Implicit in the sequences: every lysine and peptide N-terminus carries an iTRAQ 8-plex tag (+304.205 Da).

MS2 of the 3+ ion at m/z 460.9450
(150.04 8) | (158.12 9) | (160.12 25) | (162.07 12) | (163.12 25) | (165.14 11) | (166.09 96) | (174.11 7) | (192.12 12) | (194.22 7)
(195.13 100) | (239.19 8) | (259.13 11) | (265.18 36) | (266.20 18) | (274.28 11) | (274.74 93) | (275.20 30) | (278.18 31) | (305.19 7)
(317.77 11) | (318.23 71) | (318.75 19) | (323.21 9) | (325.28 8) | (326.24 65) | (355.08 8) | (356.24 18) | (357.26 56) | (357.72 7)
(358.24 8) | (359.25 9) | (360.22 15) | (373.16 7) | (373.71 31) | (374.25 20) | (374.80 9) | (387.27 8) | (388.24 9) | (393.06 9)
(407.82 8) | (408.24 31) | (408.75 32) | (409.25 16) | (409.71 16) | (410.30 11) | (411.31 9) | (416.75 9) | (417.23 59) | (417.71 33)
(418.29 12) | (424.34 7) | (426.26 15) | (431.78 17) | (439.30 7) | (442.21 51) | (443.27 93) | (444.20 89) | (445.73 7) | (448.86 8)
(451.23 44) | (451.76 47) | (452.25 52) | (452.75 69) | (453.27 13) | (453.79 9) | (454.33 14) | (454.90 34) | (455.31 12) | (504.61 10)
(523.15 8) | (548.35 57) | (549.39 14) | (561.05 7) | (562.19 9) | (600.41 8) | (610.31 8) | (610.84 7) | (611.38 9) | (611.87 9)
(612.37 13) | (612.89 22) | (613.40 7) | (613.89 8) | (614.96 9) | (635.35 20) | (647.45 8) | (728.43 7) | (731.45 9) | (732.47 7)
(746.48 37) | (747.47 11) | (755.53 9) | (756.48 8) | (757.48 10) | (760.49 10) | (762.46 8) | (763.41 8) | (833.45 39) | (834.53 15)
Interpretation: DQVVSPK (confidence 0.65) or VERGSPK (confidence 0.25)
The fragments do not clearly separate these candidates.
Annotated peaks (best match): 451.23: y1, 635.35: y3, 647.45: b3, 746.48: b4, 373.71: b4^2, 728.43: b4-H2O, 417.23: y5^2 or b5^2, 548.35: y2 or b2, 833.45: y5 or b5, 454.90: precursor-H2O^3, 747.47: b4+i

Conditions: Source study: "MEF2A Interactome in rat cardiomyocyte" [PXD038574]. The sample was prepared from Rattus norvegicus. Protease used: trypsin. Peptides were fragmented with CID and the spectra were recorded on Orbitrap Fusion. Fragment tolerance: 0.5 m/z.